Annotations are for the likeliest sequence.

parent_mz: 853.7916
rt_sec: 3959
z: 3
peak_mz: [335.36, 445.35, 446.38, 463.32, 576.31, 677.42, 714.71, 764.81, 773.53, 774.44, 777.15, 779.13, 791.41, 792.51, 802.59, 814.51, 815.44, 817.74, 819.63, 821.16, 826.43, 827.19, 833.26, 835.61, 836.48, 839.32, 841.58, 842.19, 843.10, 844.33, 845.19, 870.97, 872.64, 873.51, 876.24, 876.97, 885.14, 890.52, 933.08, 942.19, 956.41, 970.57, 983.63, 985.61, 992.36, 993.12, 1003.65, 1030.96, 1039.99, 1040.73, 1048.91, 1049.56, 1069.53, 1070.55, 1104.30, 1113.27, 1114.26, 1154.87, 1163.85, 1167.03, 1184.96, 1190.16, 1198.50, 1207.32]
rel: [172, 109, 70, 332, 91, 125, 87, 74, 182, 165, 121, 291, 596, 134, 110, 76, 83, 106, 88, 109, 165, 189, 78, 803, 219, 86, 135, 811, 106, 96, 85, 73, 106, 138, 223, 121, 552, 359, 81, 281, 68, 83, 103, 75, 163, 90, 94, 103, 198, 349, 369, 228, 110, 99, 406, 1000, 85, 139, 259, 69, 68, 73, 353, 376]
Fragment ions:
  335.36 y3+
  463.32 y4+
  576.31 y5+
  677.42 y6+
  791.41 y7+
  890.52 y8+
  1003.65 y9+
  802.59 y14++
  1167.03 y21++
  956.41 b9+
  1069.53 b10+
  779.13 b14++
  835.61 b15++
  885.14 b16++
  942.19 b17++
  1048.91 b19++
  1113.27 b20++
  1163.85 b21++
  1207.32 b22++
  445.35 y4-H2O+
  773.53 y7-H2O+
  873.51 y8-NH3+
  985.61 y9-H2O+
  876.24 b16-H2O++
  933.08 b17-H2O++
  983.63 b18-H2O++
  1104.30 b20-H2O++
  1154.87 b21-H2O++
  826.43 b8-NH3+ or b15-H2O++
  792.51 y7+ isotope
Best hit: LLNETKGSLLDDEQLVNTLQTSK - 99%
Modifications: none
Calculated mass: 2558.3439 Da
Mass error: +3.5 ppm
Matched intensity: 61%
Bonds covered: 12 of 22
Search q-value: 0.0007
Neutral mass: 2558.353 Da
Residues whose order the peaks leave open: N3-L9, D11-Q14

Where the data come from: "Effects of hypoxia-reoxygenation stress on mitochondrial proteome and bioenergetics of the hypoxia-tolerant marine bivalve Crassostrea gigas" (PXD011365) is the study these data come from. In terms of species, the sample is from Magallana gigas. Proteolysis: trypsin. Fragmentation used: CID. Low-resolution MS/MS; allow 0.5 m/z on fragment masses.